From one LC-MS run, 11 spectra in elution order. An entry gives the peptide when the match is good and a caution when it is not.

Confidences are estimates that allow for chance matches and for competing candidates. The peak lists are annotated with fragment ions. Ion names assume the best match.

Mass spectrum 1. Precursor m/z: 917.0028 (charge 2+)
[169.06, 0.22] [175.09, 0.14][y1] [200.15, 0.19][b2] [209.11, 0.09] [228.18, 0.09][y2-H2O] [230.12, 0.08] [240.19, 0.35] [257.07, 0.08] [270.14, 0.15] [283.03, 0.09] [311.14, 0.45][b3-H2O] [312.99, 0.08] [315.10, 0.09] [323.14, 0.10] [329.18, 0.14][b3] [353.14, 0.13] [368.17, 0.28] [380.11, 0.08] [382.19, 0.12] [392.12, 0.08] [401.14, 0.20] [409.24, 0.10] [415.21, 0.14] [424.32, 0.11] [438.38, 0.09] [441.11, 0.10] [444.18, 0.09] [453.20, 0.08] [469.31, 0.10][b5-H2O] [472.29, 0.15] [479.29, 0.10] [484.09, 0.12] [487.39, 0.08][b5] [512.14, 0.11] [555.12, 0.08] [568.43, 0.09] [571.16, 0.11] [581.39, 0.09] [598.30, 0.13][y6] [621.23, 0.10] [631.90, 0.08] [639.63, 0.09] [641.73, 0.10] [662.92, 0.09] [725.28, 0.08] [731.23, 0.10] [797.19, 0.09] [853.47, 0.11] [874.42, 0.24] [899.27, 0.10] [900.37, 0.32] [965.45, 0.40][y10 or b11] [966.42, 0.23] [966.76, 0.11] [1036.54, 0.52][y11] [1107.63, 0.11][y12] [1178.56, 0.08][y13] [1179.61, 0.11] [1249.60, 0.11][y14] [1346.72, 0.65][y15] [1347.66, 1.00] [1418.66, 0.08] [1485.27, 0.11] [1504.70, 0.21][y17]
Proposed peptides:
- AKESAPAAAAPAAQPALAAR, probability 0.99
Modifications: none; Explained intensity: 33%; Taxon: Escherichia coli; Termini: one end was not made by the enzyme

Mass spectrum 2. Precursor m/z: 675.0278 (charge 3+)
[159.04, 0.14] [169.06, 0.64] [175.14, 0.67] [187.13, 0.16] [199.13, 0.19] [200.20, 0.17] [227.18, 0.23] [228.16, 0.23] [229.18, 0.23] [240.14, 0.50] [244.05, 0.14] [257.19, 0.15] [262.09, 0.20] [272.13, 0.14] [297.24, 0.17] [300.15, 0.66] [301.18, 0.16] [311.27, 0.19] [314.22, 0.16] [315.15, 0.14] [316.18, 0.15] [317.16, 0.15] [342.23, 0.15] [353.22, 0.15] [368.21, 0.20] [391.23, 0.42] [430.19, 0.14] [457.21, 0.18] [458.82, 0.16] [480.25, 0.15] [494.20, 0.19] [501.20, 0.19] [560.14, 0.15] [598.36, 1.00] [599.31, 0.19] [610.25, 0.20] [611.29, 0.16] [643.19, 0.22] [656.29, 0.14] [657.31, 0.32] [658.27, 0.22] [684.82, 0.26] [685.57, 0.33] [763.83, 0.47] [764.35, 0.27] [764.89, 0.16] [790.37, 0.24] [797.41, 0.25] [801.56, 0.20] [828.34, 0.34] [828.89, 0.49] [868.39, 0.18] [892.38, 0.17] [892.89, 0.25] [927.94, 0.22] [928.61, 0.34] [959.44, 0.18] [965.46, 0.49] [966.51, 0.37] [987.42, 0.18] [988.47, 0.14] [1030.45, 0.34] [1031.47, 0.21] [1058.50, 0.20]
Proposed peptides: no confident match

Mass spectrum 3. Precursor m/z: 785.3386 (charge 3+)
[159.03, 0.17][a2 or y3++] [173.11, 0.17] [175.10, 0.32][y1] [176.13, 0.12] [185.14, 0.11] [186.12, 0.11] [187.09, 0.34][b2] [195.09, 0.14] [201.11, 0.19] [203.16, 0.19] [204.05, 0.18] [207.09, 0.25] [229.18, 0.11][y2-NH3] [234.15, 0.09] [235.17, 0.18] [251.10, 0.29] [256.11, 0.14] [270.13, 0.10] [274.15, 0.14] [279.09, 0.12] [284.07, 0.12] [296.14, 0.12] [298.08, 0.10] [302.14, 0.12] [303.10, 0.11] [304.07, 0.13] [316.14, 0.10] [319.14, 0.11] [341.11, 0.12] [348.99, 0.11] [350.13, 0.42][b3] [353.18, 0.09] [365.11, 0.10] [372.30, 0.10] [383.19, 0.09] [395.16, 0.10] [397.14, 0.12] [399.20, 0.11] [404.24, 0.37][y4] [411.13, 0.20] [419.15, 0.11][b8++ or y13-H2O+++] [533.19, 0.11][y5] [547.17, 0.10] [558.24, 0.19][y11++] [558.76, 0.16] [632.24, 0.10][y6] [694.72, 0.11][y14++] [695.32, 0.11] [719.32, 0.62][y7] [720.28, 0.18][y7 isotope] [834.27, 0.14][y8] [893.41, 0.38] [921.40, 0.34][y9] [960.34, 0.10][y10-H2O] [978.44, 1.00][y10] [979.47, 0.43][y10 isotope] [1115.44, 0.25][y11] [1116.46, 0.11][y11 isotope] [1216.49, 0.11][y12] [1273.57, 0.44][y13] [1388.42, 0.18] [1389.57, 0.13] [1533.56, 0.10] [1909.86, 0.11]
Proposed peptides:
- ADYADSLTEN[+0.9840]GTHGSDSVESAAR, probability 0.40

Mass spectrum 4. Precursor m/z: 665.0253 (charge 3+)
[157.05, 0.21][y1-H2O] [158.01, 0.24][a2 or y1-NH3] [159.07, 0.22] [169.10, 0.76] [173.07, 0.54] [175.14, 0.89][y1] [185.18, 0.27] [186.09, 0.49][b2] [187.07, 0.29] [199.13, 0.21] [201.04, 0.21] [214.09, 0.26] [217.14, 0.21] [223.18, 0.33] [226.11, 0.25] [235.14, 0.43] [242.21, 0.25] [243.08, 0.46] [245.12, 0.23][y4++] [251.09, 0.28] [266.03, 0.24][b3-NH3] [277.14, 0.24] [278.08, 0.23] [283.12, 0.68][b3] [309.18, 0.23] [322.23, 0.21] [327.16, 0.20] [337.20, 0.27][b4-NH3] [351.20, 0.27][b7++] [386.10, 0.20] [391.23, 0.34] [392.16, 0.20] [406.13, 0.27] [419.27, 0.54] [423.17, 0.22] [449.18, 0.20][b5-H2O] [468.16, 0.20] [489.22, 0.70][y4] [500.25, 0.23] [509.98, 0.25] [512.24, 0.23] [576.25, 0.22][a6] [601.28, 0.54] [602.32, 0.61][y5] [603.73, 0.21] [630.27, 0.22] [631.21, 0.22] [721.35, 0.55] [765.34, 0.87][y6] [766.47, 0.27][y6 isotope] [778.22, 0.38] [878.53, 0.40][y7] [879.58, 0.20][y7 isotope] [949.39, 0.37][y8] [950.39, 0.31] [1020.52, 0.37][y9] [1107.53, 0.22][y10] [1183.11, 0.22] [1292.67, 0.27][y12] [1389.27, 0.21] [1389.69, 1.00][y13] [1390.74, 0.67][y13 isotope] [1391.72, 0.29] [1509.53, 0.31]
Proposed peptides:
- ANPALHPGQSAAIYLKGER, probability 0.99
Modifications: none; Explained intensity: 45%; Taxon: Escherichia coli; Termini: one end was not made by the enzyme

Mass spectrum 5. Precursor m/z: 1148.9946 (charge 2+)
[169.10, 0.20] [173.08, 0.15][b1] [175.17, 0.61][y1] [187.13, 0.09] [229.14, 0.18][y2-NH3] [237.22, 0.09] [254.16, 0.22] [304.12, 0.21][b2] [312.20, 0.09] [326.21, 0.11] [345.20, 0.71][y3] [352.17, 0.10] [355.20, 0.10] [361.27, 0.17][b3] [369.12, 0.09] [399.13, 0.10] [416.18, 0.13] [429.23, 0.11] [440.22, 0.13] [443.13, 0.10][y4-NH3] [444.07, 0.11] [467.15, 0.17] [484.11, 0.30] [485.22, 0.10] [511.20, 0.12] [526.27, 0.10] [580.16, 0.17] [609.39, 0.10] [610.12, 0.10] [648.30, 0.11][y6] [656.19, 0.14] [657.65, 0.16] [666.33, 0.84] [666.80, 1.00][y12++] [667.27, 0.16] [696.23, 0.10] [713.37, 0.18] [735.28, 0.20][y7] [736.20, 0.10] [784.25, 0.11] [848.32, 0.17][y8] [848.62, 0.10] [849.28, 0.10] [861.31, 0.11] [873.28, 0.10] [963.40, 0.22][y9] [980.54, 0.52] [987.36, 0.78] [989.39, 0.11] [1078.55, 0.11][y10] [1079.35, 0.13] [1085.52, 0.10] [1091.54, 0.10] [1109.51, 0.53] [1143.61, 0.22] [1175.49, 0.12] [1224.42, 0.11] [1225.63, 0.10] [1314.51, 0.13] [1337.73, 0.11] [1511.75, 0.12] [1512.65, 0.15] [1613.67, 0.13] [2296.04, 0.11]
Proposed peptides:
- [+43.0058]-EMGYTEPDPRDDLSGMDVAR, probability 0.90
Modifications: carbamylation on the N-terminus; Explained intensity: 31%; Taxon: Escherichia coli

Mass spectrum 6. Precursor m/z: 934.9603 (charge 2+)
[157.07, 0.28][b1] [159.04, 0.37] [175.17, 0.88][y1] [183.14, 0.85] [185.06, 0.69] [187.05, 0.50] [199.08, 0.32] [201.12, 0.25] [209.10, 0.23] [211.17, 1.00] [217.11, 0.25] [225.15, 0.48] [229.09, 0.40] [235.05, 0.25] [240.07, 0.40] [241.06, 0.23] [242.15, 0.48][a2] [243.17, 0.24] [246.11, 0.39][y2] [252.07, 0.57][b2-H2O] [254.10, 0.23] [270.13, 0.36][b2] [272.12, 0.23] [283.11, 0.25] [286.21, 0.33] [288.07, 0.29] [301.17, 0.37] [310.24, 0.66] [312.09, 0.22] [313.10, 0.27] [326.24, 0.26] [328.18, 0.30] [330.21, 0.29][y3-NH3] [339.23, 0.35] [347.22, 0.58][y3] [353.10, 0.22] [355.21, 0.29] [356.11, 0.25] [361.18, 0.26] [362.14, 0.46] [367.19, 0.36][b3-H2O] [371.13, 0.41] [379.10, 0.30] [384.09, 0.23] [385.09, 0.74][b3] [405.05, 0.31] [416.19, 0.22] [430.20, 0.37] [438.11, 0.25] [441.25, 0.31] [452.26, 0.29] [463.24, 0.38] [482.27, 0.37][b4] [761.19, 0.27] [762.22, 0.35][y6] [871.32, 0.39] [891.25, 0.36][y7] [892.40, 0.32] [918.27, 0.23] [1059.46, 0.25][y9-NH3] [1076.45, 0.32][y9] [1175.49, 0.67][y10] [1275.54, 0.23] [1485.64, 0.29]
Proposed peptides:
- [+27.9949]-QLDPLVVGQEHYDTAR, probability 0.90
Modifications: formylation on the N-terminus; Explained intensity: 31%; Taxon: Escherichia coli

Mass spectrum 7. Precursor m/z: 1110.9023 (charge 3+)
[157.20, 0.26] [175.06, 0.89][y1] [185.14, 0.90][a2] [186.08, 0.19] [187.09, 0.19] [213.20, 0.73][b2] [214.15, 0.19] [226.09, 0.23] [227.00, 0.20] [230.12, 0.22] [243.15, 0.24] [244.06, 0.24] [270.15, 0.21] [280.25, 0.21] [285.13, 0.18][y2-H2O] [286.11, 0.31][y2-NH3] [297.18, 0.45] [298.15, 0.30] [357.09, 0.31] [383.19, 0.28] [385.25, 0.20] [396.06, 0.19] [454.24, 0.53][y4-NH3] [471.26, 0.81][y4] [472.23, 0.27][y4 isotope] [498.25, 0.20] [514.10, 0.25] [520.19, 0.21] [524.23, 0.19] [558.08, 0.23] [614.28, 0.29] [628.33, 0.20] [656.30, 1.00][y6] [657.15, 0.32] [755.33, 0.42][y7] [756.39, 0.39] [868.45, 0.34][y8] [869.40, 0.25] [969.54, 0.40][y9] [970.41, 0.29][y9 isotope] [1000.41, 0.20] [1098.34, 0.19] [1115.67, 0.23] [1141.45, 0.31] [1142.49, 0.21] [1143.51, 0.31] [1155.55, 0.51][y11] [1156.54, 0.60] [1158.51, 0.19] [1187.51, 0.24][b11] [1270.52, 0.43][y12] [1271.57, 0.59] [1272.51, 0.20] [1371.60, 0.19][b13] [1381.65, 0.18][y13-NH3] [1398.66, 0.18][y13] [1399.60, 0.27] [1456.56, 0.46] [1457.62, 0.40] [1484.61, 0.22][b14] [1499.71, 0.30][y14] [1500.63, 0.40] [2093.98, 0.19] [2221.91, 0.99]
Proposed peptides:
- VLEN[+0.9840]AEGDRTTPSIIAYTQDGETLVGQPAKR, probability 0.95
Modifications: deamidation on N4; Explained intensity: 43%; Taxon: Escherichia coli

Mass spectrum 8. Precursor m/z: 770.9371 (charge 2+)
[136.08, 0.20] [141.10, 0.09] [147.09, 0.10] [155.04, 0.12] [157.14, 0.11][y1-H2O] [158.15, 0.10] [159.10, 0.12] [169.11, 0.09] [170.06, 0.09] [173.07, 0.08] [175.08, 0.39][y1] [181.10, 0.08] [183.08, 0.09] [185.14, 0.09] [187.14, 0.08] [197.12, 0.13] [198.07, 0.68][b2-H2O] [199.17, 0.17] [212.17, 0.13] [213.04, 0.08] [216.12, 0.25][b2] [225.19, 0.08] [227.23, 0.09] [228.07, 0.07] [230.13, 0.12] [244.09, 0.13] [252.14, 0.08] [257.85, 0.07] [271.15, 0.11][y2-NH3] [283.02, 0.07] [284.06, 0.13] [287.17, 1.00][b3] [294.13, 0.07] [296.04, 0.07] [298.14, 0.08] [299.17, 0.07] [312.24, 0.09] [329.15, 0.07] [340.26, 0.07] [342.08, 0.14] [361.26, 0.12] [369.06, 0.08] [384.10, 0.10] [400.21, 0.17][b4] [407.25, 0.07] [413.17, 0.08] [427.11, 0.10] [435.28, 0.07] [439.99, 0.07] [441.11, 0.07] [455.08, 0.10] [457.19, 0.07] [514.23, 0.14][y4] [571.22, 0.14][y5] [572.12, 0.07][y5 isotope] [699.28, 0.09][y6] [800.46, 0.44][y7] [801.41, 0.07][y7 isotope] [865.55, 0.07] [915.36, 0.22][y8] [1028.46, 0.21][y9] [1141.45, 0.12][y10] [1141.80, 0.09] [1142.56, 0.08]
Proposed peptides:
- [+43.0058]-TAAILLDTKGPEIR, probability 0.90
Modifications: carbamylation on the N-terminus; Explained intensity: 48%; Taxon: Escherichia coli

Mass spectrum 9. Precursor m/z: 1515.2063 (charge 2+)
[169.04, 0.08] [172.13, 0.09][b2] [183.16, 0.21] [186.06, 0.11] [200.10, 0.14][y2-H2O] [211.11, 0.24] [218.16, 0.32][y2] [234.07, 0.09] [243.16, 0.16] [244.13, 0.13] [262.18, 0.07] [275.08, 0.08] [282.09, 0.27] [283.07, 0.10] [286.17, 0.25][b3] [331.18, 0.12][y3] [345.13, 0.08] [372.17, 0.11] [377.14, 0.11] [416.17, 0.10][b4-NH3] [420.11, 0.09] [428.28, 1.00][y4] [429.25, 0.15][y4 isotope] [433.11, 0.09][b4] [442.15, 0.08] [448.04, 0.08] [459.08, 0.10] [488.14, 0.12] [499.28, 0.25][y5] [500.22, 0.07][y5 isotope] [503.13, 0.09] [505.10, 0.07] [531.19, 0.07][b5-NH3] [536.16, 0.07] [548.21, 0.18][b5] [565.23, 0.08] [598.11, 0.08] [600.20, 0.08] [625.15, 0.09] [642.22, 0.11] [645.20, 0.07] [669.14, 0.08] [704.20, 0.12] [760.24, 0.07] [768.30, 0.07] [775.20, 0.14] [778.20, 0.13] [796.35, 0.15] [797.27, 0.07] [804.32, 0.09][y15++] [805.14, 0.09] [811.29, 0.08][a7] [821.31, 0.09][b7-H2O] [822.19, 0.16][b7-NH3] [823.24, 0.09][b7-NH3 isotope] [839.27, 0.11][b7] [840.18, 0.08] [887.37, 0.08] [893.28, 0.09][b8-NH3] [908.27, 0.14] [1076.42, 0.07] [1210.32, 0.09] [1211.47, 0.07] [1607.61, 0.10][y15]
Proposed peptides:
- [+43.0058]-GANFDKYAGQDIVSNASC[+57.0215]TTNC[+57.0215]LAPLAK, probability 0.40

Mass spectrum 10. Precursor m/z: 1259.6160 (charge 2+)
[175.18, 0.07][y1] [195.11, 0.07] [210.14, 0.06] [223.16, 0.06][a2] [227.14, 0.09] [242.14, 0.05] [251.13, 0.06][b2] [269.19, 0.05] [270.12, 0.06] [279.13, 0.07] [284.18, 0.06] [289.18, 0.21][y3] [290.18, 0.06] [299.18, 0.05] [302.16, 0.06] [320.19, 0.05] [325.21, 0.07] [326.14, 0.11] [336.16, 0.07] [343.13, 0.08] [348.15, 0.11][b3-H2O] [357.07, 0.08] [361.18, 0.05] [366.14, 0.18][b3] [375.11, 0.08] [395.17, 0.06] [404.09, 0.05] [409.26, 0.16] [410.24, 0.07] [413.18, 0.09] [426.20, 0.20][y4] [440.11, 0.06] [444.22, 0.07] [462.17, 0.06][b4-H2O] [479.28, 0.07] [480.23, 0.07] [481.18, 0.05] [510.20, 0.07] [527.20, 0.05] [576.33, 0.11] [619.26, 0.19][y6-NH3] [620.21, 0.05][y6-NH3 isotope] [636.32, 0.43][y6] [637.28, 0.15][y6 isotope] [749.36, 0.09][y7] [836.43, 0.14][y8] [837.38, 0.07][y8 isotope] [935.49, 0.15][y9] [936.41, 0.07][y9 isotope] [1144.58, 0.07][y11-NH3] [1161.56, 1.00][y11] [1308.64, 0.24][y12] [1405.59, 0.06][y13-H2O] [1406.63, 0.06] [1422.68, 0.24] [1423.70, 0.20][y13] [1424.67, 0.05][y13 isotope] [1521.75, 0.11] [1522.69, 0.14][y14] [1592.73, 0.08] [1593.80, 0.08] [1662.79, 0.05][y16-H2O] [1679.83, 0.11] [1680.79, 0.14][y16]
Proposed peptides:
- YSDNGSTLSAVN[+0.9840]FPEVSLPLHGGR, probability 0.50
- YSDN[+0.9840]GSTLSAVNFPEVSLPLHGGR, probability 0.45
Taxon: Escherichia coli

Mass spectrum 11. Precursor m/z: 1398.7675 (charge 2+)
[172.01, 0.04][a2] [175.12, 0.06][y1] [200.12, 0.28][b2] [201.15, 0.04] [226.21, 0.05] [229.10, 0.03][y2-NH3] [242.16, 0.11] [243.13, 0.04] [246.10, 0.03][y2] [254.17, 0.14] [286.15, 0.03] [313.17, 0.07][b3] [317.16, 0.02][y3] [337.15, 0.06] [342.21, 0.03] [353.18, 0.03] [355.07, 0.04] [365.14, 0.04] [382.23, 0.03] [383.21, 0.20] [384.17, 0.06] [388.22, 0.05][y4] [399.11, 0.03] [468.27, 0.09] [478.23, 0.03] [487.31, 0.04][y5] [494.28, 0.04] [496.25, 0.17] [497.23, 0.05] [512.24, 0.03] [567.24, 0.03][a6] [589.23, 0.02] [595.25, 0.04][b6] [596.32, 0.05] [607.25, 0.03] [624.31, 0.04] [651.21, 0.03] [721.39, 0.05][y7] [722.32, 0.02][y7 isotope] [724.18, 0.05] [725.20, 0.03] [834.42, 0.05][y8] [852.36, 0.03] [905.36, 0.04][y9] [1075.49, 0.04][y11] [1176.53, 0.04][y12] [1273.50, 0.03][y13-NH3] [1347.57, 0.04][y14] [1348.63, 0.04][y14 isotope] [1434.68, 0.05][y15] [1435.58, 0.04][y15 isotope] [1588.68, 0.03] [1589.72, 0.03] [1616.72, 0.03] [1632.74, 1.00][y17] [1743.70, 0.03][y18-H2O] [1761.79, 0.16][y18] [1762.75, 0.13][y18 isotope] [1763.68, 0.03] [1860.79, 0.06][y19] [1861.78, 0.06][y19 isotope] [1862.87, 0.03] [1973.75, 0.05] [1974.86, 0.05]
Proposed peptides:
- [+43.0058]-GVLKPGVELVEPTSGNTGIALAYVAAAR, probability 0.90
Modifications: carbamylation on the N-terminus; Explained intensity: 58%; Taxon: Escherichia coli

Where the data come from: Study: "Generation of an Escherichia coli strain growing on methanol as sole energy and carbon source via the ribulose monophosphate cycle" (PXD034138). The sample analysed here came from Escherichia coli. The study compares the proteome of an ancestral methanol-dependent Escherichia coli strain (BW25113 ΔfrmA ΔtpiA expressing mdh, hps and phi) grown on methanol plus pyruvate with that of an evolved synthetic methylotroph grown on methanol alone. Five biological replicate cultures per strain were harvested at mid-exponential phase and analysed by label-free proteomics. Sample details: material: cells. Protein cleavage by trypsin. Instrument for these spectra: Orbitrap Fusion Lumos. Fragment tolerance: 0.5 m/z.